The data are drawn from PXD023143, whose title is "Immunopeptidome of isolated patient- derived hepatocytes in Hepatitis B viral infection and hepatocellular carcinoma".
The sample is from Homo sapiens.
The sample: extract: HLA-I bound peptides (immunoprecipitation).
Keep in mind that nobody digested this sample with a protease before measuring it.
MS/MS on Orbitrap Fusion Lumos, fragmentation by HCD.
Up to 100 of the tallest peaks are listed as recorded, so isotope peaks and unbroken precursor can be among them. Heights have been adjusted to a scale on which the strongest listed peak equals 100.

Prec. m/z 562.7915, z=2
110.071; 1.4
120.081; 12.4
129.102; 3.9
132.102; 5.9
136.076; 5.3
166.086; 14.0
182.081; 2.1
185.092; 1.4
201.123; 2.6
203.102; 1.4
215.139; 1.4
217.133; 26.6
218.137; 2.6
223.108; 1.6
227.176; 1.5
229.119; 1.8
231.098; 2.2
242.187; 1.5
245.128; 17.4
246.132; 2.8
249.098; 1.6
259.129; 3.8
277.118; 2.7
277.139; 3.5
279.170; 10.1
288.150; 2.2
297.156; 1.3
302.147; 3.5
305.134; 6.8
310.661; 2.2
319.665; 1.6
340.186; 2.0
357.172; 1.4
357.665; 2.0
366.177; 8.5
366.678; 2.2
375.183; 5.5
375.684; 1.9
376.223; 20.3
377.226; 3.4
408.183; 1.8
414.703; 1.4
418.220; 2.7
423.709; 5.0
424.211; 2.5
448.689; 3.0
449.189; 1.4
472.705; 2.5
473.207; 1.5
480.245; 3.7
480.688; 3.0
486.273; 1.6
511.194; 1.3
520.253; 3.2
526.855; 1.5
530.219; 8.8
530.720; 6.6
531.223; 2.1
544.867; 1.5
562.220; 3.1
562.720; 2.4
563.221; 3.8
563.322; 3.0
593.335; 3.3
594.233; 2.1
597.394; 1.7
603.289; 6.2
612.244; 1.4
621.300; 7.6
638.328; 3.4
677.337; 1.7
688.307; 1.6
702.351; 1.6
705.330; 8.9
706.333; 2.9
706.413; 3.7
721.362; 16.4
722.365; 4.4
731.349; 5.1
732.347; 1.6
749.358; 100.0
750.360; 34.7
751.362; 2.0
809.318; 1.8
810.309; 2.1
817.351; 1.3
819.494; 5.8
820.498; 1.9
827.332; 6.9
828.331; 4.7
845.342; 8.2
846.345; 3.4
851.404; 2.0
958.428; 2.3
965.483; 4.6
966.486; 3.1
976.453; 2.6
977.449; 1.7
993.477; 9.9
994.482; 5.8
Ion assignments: y1 +I at 132.102 | y2 +F at 279.170 | y3 +P at 376.223 | b4 at 520.253 | b5 +T at 621.300 | b6 +Q at 749.358 | b6^2 at 375.183 | b7^2 +P at 423.709 | b8 +F at 993.477 | y4-H2O at 486.273 | b5-H2O at 603.289 | b5-H2O^2 at 302.147 | b6-H2O at 731.349 | b6-H2O^2 at 366.177 | b7-H2O^2 at 414.703 | b8-NH3 at 976.453 | a6 at 721.362 | a8 at 965.483 | PF-CO internal at 217.133 | PF internal at 245.128 | imm. F at 120.081 | PF-CO internal+i at 218.137 | PF internal+i at 246.132 | b6-H2O^2+i at 366.678 | b6^2+i at 375.684 | y3+i at 377.226 | b7^2+i at 424.211 | a6+i at 722.365 | b6-H2O+i at 732.347 | b6+i at 750.360 | b6+2i at 751.362 | a8+i at 966.486 | b8-NH3+i at 977.449 | b8+i at 994.482
Best match: TRDFTQPFI, near certain
PTMs: none
Calculated mass: 1123.5662 Da
Intensity explained: 63%
Cleavages seen: 5 of 8
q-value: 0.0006
Order not fixed by the main ion series: T1-F4